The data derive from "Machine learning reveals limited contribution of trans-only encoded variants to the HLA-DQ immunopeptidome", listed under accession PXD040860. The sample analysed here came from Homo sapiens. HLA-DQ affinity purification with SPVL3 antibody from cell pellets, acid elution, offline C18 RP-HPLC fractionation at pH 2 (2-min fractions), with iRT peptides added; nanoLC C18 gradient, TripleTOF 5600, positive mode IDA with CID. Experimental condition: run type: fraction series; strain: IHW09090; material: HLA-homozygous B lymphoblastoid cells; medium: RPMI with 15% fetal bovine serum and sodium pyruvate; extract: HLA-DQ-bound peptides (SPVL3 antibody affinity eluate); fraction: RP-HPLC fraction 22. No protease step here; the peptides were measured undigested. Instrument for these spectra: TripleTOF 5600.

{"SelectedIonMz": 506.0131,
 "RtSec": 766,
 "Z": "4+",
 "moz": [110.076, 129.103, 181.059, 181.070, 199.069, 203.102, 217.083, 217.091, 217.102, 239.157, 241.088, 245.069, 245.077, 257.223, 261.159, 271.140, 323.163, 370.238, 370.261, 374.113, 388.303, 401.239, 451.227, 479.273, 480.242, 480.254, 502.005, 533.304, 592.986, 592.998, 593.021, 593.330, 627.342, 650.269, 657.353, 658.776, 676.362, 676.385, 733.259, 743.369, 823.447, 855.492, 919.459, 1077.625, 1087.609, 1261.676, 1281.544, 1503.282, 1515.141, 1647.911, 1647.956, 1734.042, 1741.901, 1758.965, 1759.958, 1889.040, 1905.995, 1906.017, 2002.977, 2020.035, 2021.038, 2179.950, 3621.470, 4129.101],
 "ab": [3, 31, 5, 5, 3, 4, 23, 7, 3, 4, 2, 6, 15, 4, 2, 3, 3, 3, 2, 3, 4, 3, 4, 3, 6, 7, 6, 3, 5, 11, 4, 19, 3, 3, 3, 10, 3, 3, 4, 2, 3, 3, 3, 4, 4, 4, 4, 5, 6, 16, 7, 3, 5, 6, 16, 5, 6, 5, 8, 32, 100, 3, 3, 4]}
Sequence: DEEGAKIVKDLM[Oxidation]SKAEKN - 0.90
PTMs: oxidation on M12
Elemental formula: C84H145N23O32S
Intensity explained: 21%
Cleavages seen: 6 of 17
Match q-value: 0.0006
Species: Homo sapiens
Residues whose order the peaks leave open: G4-I7, V8-M12, S13-E16, K17-N18
Peak assignments: y_2 at 261.159, y_6 at 676.362, y_15 at 1647.911, y_16 3+ at 592.986, y_17 at 1905.995, b_2 at 245.077, b_3 at 374.113, b_7 at 743.369, y_8-NH3 at 919.459, y_16-H2O at 1758.965, y_16-NH3 at 1759.958, a_2 at 217.083